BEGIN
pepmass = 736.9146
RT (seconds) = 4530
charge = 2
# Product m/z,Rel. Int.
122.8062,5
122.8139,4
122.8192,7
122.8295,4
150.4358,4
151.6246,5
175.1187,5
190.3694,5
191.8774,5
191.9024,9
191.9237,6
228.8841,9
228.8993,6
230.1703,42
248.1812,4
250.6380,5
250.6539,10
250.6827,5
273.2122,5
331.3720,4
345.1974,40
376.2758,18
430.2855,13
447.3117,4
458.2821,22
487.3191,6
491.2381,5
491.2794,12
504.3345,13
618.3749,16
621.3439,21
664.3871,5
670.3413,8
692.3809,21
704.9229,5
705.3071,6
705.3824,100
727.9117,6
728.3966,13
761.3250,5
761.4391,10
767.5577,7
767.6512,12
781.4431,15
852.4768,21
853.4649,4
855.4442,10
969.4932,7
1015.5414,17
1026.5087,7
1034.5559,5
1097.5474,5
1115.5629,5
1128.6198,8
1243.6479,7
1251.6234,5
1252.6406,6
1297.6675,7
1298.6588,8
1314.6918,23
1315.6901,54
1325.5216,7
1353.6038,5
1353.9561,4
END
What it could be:
* [TMT6plex]-DIYAYNGAK[TMT6plex] [firm, 99%]
Modifications: a TMT 6/10/11-plex tag on the N-terminus and a TMT 6/10/11-plex tag on K9; Theoretical neutral mass: 1471.8077 Da; Precursor mass error: +4.7 ppm; Cleavages seen: 8 of 8; Precursor neutral mass: 1471.815 Da
Assigned peaks: 376.28 (y1) | 447.31 (y2) | 504.33 (y3) | 618.37 (y4) | 781.44 (y5) | 852.48 (y6) | 1015.54 (y7) | 1128.62 (y8) | 345.20 (b1) | 458.28 (b2) | 621.34 (b3) | 692.38 (b4) | 855.44 (b5) | 969.49 (b6) | 1026.51 (b7) | 1097.55 (b8) | 430.29 (a2) | 664.39 (a4) | 727.91 (parent-H2O²⁺) | 728.40 (parent-NH3²⁺) | 230.17 (cleaved tag)

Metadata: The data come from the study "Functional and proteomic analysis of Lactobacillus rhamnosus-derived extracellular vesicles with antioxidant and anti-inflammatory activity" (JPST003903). The sample derives from Lacticaseibacillus rhamnosus. Experimental condition: strain: BS-Pro-8 (KCTC 15876BP); material: bacterial vesicles (extracellular vesicles and cell-derived vesicles, pooled); method: TMT 6-plex, nano-LC C18, Orbitrap Exploris 480; tmt channels: extracellular vesicles and cell-derived vesicles. The sample was digested using trypsin. Ions fragmented via HCD.